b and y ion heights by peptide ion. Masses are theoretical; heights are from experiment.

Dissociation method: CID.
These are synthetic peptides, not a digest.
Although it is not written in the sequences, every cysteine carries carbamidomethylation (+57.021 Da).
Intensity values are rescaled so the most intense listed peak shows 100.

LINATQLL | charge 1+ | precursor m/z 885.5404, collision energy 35
341.218 1 b3
373.245 2 y3
412.255 4 b4
474.292 3 y4
513.303 9 b5
545.329 1 y5
641.362 42 b6
659.372 11 y6
754.446 100 b7
772.456 6 y7

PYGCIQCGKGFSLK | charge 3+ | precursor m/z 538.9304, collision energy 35
261.123 9 b2
318.145 2 b3
347.229 2 y3
368.721 1 y7++
448.737 4 y8++
478.175 5 b4
494.297 2 y4
512.766 2 y9++
532.736 1 b9++
551.319 7 y5
569.308 5 y10++
591.260 5 b5
649.323 6 y11++
677.834 97 y12++
678.297 100 b12++
719.318 4 b6
734.839 2 b13++
736.435 5 y7
759.366 85 y13++
879.349 3 b7
896.466 6 y8
1024.524 3 y9

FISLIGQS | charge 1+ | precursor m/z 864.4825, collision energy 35
261.160 3 b2
291.130 2 y3
348.192 4 b3
404.214 16 y4
461.276 50 b4
517.298 12 y5
574.360 94 b5
604.330 33 y6
631.381 24 b6
717.414 3 y7
759.440 100 b7

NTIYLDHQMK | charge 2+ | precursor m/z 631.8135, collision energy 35
216.098 9 b2
278.153 3 y2
329.182 16 b3
386.195 2 y6++
406.212 5 y3
429.211 1 b7++
467.726 6 y7++
492.245 8 b4
493.241 4 b8++
524.268 35 y8++
543.271 24 y4
558.761 3 b9++
574.792 15 y9++
605.329 10 b5
658.298 26 y5
720.356 4 b6
771.382 39 y6
857.415 9 b7
934.445 100 y7
985.474 7 b8
1047.529 23 y8
1116.514 11 b9

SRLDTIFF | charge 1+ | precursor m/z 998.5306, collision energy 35
357.224 5 b3
472.251 100 b4
573.299 18 b5
642.313 3 y5
686.383 20 b6
833.452 63 b7
911.499 6 y7

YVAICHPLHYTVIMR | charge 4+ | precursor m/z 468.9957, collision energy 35
263.139 6 b2
419.243 1 y3
452.557 1 b11+++
476.241 2 y11+++
513.936 3 y12+++
518.312 1 y4
537.615 100 y13+++
546.276 1 b9++
565.313 2 y9++
570.637 9 y14+++
713.858 4 y11++

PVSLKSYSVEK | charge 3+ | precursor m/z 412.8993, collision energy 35
147.113 3 y1
197.128 9 b2
263.173 3 b5++
284.160 4 b3
306.689 2 b6++
356.679 6 y6++
375.224 2 y3
388.221 2 b7++
397.245 4 b4
420.727 4 y7++
462.256 12 y4
477.269 2 y8++
520.785 100 y9++
525.340 9 b5
545.793 4 b10++
570.319 35 y10++
625.319 6 y5
712.351 12 y6
840.446 2 y7

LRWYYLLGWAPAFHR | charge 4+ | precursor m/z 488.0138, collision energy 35
295.489 1 y7+++
314.172 5 y5++
349.690 6 y6++
352.191 7 y9+++
389.886 5 y10+++
391.703 5 b5++
442.730 15 y7++
444.240 3 y11+++
448.245 23 b6++
456.272 3 b3
459.246 1 y3
471.241 100 y8++
504.787 42 b7++
527.783 35 y9++
533.298 13 b8++
584.325 9 y10++
619.335 2 b4
626.337 4 b9++
627.336 3 y5
665.856 2 y11++
782.398 4 b5
895.482 10 b6

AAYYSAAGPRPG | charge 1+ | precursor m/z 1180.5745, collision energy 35
426.246 2 y4
483.267 4 y5
554.305 14 y6
556.240 2 b5
625.342 15 y7
627.277 3 b6
698.314 8 b7
712.374 18 y8
755.336 9 b8
875.437 19 y9
1008.490 100 b10
1038.500 18 y10
1105.542 10 b11

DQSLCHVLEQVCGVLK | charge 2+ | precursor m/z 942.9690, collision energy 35
416.287 12 y4
576.317 29 y5
641.353 18 y11++
655.314 12 b11++
675.386 29 y6
721.368 24 y12++
741.298 41 b6
763.840 12 b13++
777.910 24 y13++
803.444 41 y7
813.374 29 b14++
821.426 53 y14++
840.367 76 b7
869.916 12 b15++
885.456 65 y15++
932.487 41 y8
953.451 24 b8
1045.571 100 y9
1082.494 41 b9
1144.639 53 y10
1210.552 24 b10
1281.698 59 y11
1309.620 41 b11
1441.729 29 y12
1469.651 12 b12
1625.741 29 b14
1738.825 12 b15